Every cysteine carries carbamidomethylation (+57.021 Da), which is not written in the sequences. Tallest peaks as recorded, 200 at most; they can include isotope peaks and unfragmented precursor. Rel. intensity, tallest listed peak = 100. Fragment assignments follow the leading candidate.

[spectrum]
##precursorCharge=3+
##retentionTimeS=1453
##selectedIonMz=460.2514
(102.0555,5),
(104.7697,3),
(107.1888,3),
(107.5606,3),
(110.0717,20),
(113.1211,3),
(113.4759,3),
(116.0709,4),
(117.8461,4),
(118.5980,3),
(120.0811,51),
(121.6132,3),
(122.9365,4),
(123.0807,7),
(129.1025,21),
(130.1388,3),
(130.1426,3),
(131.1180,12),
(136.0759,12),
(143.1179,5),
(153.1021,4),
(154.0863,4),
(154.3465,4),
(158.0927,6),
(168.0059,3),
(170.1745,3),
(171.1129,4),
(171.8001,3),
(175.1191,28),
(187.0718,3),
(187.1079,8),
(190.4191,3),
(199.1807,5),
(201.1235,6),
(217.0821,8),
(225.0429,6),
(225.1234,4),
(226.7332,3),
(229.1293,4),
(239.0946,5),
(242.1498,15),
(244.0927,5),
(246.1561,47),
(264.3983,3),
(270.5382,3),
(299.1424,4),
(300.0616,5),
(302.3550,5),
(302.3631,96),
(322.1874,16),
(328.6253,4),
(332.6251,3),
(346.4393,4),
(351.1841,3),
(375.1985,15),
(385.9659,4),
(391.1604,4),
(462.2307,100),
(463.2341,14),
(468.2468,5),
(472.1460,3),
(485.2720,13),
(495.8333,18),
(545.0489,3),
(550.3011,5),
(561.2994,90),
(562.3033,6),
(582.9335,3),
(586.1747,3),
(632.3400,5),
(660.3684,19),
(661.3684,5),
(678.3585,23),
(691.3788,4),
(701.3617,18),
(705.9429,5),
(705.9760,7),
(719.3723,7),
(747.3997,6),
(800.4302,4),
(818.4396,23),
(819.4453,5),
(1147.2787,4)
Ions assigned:
175.12 y1
246.16 y2
375.20 y3
462.23 y4
561.30 y5
660.37 y6
747.40 y7
485.27 b4
632.34 b5
719.37 b6
818.44 b7
158.09 y1-NH3
229.13 y2-NH3
468.25 b4-NH3
701.36 b6-H2O
351.18 b6-H2O 2+
800.43 b7-H2O
691.38 a6
187.11 internal SV
217.08 internal SE
244.09 internal DQ
391.16 internal DQF
102.06 imm. E
120.08 imm. F
463.23 y4 iso1
562.30 y5 iso1
661.37 y6 iso1
819.45 b7 iso1
Proposed peptide: KIDQFSVVSEAR
P(correct): 99%
Also possible: -
Elemental formula: C60H99N17O20; Precursor mass error: +5.2 ppm; Backbone bonds with an ion: 8 of 11; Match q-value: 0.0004; Protein's organism: Legionella pneumophila; Observed mass: 1377.732 Da; Stretches of unproven order: K1-Q4

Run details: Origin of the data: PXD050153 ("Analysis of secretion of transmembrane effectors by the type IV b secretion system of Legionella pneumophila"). Species sampled: Legionella pneumophila. Proteins were digested with trypsin. Setup: Q Exactive, HCD.